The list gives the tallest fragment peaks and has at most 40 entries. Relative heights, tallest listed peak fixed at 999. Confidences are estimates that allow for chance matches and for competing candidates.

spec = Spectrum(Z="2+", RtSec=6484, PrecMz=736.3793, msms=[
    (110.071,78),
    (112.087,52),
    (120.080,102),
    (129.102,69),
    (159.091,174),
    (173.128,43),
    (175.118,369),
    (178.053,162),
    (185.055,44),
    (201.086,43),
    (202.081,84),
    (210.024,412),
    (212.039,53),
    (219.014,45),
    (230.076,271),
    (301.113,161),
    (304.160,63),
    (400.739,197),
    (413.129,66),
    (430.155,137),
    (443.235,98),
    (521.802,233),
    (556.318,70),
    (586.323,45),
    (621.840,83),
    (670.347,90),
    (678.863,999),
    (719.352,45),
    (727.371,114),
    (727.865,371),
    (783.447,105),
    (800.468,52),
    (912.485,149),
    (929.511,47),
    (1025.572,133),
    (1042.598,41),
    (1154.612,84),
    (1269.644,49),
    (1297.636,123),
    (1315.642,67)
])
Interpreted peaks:
immonium R-17 112.09
y1 175.12
internal AE 201.09
a2 202.08
b2 230.08
b3 301.11
y2 304.16
y6^2 400.74
b4-17 413.13
b4 430.16
y3-17 443.24
y8^2 521.80
y4-17 556.32
y9^2 586.32
y10^2 621.84
y11-17^2 670.35
y11^2 678.86
prec-18^2 727.37
prec-17^2 727.87
y6-17 783.45
y6 800.47
y7-17 912.49
y7 929.51
y8-17 1025.57
y8 1042.60
y9-17 1154.61
a11 1269.64
b11 1297.64
Putative IDs:
1. DNAELENLIRER | secure
PTMs: none
Theoretical neutral mass: 1470.7427 Da
Mass error: +0.9 ppm
Share of listed intensity explained: 77%
Cleavages seen: 8 of 11
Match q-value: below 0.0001
Residues the ladder does not order: N7-R10

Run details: Species listed for the study: Homo sapiens and Mus musculus. Digestion enzyme: trypsin. Acquisition was done on Q Exactive.